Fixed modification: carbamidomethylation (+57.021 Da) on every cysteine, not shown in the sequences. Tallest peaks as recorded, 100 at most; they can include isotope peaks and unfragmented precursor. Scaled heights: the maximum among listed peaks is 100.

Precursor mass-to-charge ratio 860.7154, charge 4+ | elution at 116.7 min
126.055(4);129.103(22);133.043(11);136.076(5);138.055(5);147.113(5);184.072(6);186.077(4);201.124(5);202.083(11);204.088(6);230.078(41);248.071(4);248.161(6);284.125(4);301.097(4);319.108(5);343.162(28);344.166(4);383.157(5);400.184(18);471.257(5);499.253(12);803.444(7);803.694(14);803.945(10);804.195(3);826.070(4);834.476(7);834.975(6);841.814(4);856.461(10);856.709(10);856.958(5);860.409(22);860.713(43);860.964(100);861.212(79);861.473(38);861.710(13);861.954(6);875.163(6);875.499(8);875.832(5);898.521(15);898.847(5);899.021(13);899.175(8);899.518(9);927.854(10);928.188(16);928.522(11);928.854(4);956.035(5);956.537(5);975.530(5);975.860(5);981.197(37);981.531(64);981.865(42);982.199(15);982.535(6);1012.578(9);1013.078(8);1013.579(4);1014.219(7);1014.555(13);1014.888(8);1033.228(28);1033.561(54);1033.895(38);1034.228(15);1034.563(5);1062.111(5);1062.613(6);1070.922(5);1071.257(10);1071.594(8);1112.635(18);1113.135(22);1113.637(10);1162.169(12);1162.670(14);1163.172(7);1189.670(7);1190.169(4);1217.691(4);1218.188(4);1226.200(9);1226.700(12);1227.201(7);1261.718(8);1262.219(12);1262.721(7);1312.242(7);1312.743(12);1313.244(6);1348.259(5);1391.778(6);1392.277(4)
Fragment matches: y1-H2O 129.103, Imm-C(cam) 133.043, y1 147.113, int. VT 201.124, a2 202.083, b2 230.078, int. CS 248.071, y2 248.161, int. CSA-H2O 301.097, int. CSA 319.108, b3 343.162, b3 iso1 344.166, b4-NH3 383.157, b4 400.184, a5 471.257, b5 499.253, y30++++ 803.444, y30++++ iso1 803.694, y30++++ iso2 803.945, y30++++ iso3 804.195, y15++ 834.476, y15++ iso1 834.975, prec-NH3++++ 856.461, prec-NH3++++ iso1 856.709, prec-NH3++++ iso2 856.958, prec++++ 860.713, prec++++ iso1 860.964, prec++++ iso2 861.212, y24+++ 875.163, y24+++ iso1 875.499, y24+++ iso2 875.832, y16++ 898.521, y16++ iso1 899.021, y16++ iso2 899.518, y26+++ 927.854, y26+++ iso1 928.188, y26+++ iso2 928.522, y26+++ iso3 928.854, y17++ 956.035, y17++ iso1 956.537, y27+++ 981.197, y27+++ iso1 981.531, y27+++ iso2 981.865, y27+++ iso3 982.199, y18++ 1012.578, y18++ iso1 1013.078, y18++ iso2 1013.579, y28+++ 1014.219, y28+++ iso1 1014.555, y28+++ iso2 1014.888, y29+++ 1033.228, y29+++ iso1 1033.561, y29+++ iso2 1033.895, y29+++ iso3 1034.228, y19++ 1062.111, y19++ iso1 1062.613, y30+++ 1070.922, y30+++ iso1 1071.257, y30+++ iso2 1071.594, y20++ 1112.635, y20++ iso1 1113.135, y20++ iso2 1113.637, y21++ 1162.169, y21++ iso1 1162.670, y21++ iso2 1163.172, y22-NH3++ 1217.691, y22-NH3++ iso1 1218.188, y22++ 1226.200, y22++ iso1 1226.700, y22++ iso2 1227.201, y23++ 1261.718, y23++ iso1 1262.219, y23++ iso2 1262.721, y24++ 1312.242, y24++ iso1 1312.743, y24++ iso2 1313.244
Call: NDLGVCSATAQVTVLDKPSRPEKPLTVSDITK
Chance of being right: 0.99
Alternative assignments: none close
Mods: only the fixed ones | Chemical formula: C147H251N41O51S | Calculated mass: 3438.8028 Da | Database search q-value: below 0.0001 | Stretches of unproven order: N1-D2, S7-A8, P18-I30

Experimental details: The sample material stems from Bombyx mori. The digest was prepared with trypsin. Tandem mass spectra were obtained on Q Exactive HF by means of HCD fragmentation.